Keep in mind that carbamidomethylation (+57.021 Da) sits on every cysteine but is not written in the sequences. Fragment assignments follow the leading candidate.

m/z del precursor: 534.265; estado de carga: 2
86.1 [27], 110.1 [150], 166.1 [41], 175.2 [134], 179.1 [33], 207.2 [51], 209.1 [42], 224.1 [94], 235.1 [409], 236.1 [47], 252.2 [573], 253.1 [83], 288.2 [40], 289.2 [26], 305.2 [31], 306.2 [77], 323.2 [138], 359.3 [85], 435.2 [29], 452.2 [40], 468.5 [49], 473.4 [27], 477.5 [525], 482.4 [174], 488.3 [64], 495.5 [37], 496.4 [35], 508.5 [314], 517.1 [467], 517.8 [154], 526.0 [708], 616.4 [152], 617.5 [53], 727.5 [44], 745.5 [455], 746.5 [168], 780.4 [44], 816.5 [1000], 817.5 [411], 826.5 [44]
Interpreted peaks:
86.1	imm. L/I
110.1	imm. H
175.2	y1
224.1	a2
235.1	b2-NH3
252.2	b2
288.2	y2
305.2	b3-H2O
306.2	b3-NH3
323.2	b3
359.3	y3
435.2	b4-NH3
452.2	b4
477.5	y8²⁺
488.3	y4
616.4	y5
617.5	y5 13C
727.5	y6-H2O
745.5	y6
746.5	y6 13C
780.4	b7
816.5	y7
817.5	y7 13C
Peptide call: NHAEQEAIR
ID confidence: secure
PTMs: none | Molecular formula: C43H70N16O16 | Monoisotopic mass: 1066.5156 Da | Intensity explained: 67% | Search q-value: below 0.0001 | Protein: Uncharacterized protein (TGME49_239300, S8GG84) | Protein positions: 434-442 | Species: Toxoplasma gondii | Neutral mass: 1066.515 Da

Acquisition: Derived from Toxoplasma gondii. The peptides result from digestion with trypsin. Acquisition instrument: Orbitrap Eclipse. Fragment m/z values are accurate only to about 0.5.